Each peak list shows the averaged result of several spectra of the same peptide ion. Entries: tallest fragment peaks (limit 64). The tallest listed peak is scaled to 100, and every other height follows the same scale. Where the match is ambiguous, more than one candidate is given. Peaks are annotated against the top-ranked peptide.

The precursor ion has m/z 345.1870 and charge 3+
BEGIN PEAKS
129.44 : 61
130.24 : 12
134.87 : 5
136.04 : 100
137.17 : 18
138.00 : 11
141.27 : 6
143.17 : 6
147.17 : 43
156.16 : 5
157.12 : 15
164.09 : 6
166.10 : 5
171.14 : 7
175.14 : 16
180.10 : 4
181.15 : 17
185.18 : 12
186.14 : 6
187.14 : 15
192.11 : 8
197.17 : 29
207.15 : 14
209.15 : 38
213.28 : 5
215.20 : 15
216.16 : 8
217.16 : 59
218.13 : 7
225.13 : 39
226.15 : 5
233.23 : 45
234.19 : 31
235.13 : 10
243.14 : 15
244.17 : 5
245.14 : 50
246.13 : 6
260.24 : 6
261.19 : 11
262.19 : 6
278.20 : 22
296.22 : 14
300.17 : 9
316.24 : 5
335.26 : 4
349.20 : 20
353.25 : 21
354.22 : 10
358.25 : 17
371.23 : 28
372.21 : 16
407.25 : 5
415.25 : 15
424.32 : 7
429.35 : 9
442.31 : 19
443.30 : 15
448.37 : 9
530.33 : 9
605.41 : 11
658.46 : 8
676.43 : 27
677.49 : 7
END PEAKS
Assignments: y1 (147.17), y2 (234.19), y3 (371.23), y4 (442.31), y5 (605.41), y6 (676.43), b2 (245.14), b3 (358.25), b4 (429.35), b4^2+ (215.20), y3-H2O (353.25), a2 (217.16), imm Y (136.04), y6 13C (677.49)
Match: PFIAYAHSK - firm
PTMs: none | Molecular formula: C50H72N12O12 | Calculated mass: 1032.5393 Da | Share of listed intensity explained: 40%

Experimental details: The sample derives from Zea mays. MS/MS fragmentation: HCD. Low-resolution MS/MS; allow 0.5 m/z on fragment masses.